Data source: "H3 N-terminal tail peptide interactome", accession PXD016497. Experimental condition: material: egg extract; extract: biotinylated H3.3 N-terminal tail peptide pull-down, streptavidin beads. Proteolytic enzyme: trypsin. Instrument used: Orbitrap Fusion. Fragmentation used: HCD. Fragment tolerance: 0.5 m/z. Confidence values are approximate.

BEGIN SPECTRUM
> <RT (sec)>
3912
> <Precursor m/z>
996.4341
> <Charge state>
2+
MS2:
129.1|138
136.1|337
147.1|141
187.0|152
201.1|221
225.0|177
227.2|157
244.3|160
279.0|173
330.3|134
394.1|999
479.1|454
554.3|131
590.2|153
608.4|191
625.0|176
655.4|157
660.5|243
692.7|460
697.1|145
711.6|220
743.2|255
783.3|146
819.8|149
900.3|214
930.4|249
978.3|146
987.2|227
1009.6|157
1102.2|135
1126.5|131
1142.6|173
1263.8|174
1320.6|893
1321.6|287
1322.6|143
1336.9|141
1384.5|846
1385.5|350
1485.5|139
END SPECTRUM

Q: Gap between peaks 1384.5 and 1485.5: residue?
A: Difference 101.0, in line with threonine (T) (residue mass 101.0).

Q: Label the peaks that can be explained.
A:
- 147.1: y1 +K
- 244.3: y2 +P
- 554.3: y4 +M[+15.9949]Y
- 625.0: y5 +A
- 783.3: y7 +SA
- 930.4: y8 +M[+15.9949]
- 1384.5: y12
- 692.7: y12^2
- 1485.5: y13 +T
- 743.2: y13^2
- 279.0: b2 +YD
- 394.1: b3 +D
- 129.1: y1-18
- 227.2: y2-17
- 590.2: b5-18
- 479.1: a4
- 608.4: b5 or y5-17
- 987.2: parent-18^2
- 1385.5: y12 13C

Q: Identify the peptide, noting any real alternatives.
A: YDDITPEDIM[+15.9949]SAAM[+15.9949]YPK
ID confidence: confident, 99%

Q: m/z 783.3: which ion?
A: mz=783.3; ion=y7; description=the last 7 residues (SAAMYPK), charge 1+

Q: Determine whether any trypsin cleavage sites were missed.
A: There are none.

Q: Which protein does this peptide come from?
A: Pyruvate carboxylase (LOC108715122, A0A1L8GCZ4), residues 998 to 1014 (shared; other genes: 1).